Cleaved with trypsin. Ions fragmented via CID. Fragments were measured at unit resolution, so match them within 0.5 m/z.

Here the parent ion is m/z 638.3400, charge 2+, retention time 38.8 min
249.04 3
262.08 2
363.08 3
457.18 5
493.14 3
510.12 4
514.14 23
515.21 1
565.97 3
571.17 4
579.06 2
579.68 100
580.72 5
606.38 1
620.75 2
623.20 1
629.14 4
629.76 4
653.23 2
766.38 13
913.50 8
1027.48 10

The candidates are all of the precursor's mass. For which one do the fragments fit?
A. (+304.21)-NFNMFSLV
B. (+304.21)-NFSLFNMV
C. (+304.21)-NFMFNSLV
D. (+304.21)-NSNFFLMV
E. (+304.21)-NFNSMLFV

(+304.21)-NFSLFNMV (B). The b and y ions that match come to 1 for A, 9 for B, 2 for C, 3 for D and 1 for E.

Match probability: 99%
Marked peaks:
* 249.04 = y2+
* 363.08 = y3+
* 493.14 = y4-NH3+
* 510.12 = y4+
* 623.20 = y5+
* 629.14 = parent-H2O++
* 653.23 = b3+
* 766.38 = b4+
* 913.50 = b5+
* 1027.48 = b6+